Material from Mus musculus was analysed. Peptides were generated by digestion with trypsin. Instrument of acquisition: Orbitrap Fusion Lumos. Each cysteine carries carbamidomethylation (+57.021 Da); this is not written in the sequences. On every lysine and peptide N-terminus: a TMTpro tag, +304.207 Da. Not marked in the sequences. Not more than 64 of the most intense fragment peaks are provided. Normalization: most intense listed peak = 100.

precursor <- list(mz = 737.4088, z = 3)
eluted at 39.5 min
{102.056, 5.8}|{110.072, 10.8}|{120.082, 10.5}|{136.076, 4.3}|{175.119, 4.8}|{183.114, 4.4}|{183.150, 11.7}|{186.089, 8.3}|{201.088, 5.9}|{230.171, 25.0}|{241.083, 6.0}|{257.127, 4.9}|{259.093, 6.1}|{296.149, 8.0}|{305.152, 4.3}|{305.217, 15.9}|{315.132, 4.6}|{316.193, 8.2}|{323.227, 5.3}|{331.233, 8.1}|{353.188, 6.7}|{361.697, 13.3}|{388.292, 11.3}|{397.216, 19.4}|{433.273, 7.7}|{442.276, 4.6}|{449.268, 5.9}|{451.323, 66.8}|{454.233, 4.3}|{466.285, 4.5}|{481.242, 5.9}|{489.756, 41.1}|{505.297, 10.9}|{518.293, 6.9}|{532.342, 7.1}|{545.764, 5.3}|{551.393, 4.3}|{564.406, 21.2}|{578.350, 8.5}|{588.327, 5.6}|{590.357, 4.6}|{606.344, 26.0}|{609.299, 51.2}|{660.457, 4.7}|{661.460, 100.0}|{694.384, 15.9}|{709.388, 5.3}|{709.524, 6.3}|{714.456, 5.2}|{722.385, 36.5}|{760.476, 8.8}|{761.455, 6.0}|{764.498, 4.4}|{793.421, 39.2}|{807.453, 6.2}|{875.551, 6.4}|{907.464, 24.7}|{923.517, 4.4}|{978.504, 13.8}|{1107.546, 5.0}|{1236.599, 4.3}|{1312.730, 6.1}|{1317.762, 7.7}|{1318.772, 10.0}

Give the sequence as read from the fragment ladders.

For precursor m/z 737.4088 and charge 3+: neutral mass 2209.205 Da.

y series read C-terminus first; origin at water plus a proton (19.018):
y1 451.323: +432.305 = K(+304.21)
y2 564.406: +113.083 = L/I
y3 661.460: +97.054 = P
y5 875.551: +214.091 = a gap that may be D + V (this step gives no order)
Difference between MH+ and the last y ion: 1334.66 = residues not identified by this step

Take a proton (1.007) as the start and read the b series from the N-terminus:
b2 449.268: +448.261 = a gap that may be G + S, after taking off the terminal +304.21 (this step gives no order)
b3 609.299: +160.031 = C(+57.02)
b4 722.385: +113.086 = L/I
b5 793.421: +71.036 = A
b6 907.464: +114.043 = N
b7 978.504: +71.040 = A
b8 1107.546: +129.042 = E
b9 1236.599: +129.053 = E

Joining the ladders at b 1236.599 and y 875.551: 99.07 = V

From these steps alone: [gap 448.261]CLANAEEV[gap 214.091]PLK. L is written for L/I.

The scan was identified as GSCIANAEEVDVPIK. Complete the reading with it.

- (+304.21)-GS: calculated 448.261, observed 448.261
- DV: calculated 214.095, observed 214.091
Whole peptide: calculated 2209.191 Da, measured 2209.205.

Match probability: 99%
Fragment matches:
ion	m/z
immonium E	102.056
internal AN	186.089
internal AE	201.088
internal EE-H2O	241.083
internal ANA	257.127
internal EE	259.093
cleaved tag	305.217
internal NAE	315.132
y3^2	331.233
b2	449.268
y1	451.323
y2	564.406
b3	609.299
y3	661.460
y10^2	709.388
b4	722.385
b5	793.421
y5	875.551
b6	907.464
b7	978.504
b8	1107.546
b9	1236.599